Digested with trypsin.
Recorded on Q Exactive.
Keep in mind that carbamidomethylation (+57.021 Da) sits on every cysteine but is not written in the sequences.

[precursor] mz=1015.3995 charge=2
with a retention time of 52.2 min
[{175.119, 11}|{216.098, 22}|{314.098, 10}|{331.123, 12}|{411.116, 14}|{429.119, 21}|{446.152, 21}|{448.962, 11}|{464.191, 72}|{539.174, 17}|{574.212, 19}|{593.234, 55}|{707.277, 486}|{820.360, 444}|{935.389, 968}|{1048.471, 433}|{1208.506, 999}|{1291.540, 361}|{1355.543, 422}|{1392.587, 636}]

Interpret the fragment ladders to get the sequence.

Precursor (2+) at m/z 1015.3995: neutral mass 2028.784 Da.

Take water plus a proton (19.018) as the start and read the y series from the C-terminus:
y1 175.119: +156.101 = R
y3 464.191: +289.072 = tentatively C(+57.02) + E, order unknown
y4 593.234: +129.043 = E
y5 707.277: +114.043 = N
y6 820.360: +113.083 = L/I
y7 935.389: +115.029 = D
y8 1048.471: +113.082 = L/I
y9 1208.506: +160.035 = C(+57.02)
y10 1355.543: +147.037 = M(+15.99)
Mass difference, last y ion to MH+: 674.25 = a gap (residues unknown)

Start at 1.007 (a proton) and follow the b series from the N-terminus:
b2 216.098: +215.091 = tentatively N + T, or Q + S, order unknown
b3 331.123: +115.025 = D
b4 446.152: +115.029 = D
b5 574.212: +128.060 = Q

The complement of y 1355.543 lies 101.04 from b 574.212: T

That gives (215.091 Da)DDQTM(ox)CLDLNE(289.072 Da)R; these steps do not settle the rest. Read L as L or I.

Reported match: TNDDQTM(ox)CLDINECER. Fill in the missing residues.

215.091 = TN (calculated 215.091)
289.072 = C(cam)E (calculated 289.073)
The whole peptide comes to 2028.782 Da, against 2028.784 measured.

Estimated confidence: secure
Fragment assignments: 175.119 [y1], 216.098 [b2], 314.098 [b3-NH3], 331.123 [b3], 446.152 [b4], 464.191 [y3], 574.212 [b5], 593.234 [y4], 707.277 [y5], 820.360 [y6], 935.389 [y7], 1048.471 [y8], 1208.506 [y9], 1291.540 [y10-CH4SO], 1355.543 [y10], 1392.587 [y11-CH4SO]